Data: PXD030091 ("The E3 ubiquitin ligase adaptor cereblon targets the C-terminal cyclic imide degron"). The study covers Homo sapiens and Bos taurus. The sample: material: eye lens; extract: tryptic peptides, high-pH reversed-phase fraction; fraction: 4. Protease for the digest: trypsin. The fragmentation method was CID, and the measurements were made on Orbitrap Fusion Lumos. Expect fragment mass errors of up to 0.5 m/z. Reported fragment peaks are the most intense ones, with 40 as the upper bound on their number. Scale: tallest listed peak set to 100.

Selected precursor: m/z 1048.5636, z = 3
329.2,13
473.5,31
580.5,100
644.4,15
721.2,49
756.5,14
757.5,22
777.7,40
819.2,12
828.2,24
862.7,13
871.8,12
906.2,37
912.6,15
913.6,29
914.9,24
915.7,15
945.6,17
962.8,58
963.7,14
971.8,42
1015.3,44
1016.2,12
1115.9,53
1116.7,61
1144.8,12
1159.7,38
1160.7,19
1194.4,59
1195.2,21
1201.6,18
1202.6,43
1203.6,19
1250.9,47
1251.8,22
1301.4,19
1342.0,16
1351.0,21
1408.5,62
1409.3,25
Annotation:
mz,ion
329.2,y3
644.4,y6
757.5,y7
913.6,y9
1202.6,y12
945.6,b6
473.5,b6^2
1159.7,b8
580.5,b8^2
721.2,b11^2
777.7,b12^2
828.2,b13^2
871.8,b14^2
914.9,b15^2
971.8,b16^2
1015.3,b17^2
1144.8,b20^2
1194.4,b21^2
1250.9,b22^2
1301.4,b23^2
1351.0,b24^2
1408.5,b25^2
862.7,b14-H2O^2
906.2,b15-H2O^2
962.8,b16-H2O^2
1342.0,b24-H2O^2
1160.7,b8 13C
1203.6,y12 13C
Likeliest peptide: [+229.1629]-YRIPADVDPLAITSSLSSDGVLTVN[+0.9840]GPR
Match probability: 95%
Elemental formula: C135[13C]4H228N35[15N]O46; Intensity explained: 77%; Backbone bonds with an ion: 16 of 27; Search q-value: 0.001; Taxon: Bos taurus; Precursor neutral mass: 3142.669 Da